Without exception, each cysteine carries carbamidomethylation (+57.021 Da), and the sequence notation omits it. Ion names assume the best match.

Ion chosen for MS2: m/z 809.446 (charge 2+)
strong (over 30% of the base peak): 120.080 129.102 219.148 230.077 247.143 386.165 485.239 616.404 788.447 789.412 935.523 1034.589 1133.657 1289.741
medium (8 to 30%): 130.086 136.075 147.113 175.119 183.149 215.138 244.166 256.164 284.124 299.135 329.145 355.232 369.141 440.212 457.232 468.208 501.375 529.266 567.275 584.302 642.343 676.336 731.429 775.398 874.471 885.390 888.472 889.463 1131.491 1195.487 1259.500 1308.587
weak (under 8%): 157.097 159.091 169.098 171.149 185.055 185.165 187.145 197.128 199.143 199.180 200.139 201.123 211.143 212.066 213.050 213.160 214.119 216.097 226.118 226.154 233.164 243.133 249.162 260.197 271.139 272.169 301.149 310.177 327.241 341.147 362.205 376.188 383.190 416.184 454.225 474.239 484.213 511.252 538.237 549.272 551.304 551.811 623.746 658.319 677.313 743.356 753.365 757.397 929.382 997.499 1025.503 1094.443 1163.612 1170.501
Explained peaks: 147.113 -> y1, 260.197 -> y2, 501.375 -> y4, 616.404 -> y5, 731.429 -> y6, 788.447 -> y7, 935.523 -> y8, 1034.589 -> y9, 1133.657 -> y10, 1289.741 -> y12, 230.077 -> b2, 329.145 -> b3, 386.165 -> b4, 485.239 -> b5, 584.302 -> b6, 129.102 -> y1-18, 130.086 -> y1-17, 212.066 -> b2-18, 213.050 -> b2-17, 369.141 -> b4-17, 468.208 -> b5-17, 567.275 -> b6-17, 301.149 -> a3, 157.097 -> int(VG), 171.149 -> int(VV-28), 199.143 -> int(VV), 214.119 -> int(NV), 219.148 -> int(VF-28), 247.143 -> int(VF), 256.164 -> int(VGV), 271.139 -> int(NVG), 355.232 -> int(VGVV), 120.080 -> Imm-F
Likeliest peptide: DNVGVVVFGN(+0.98)DKLIK
How sure: secure, 99%
Chemical formula: C73H120N18O23 | Share of listed intensity explained: 60% | Cleavages seen: 12 of 14 | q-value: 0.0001 | Measured neutral mass: 1616.877 Da

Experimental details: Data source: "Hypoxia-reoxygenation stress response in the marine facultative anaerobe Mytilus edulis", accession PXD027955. Material from Mytilus edulis was analysed. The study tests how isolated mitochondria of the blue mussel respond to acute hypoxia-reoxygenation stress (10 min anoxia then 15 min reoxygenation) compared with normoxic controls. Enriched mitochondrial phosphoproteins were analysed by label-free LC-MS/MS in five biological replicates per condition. Cleaved with trypsin. Measured on Q Exactive.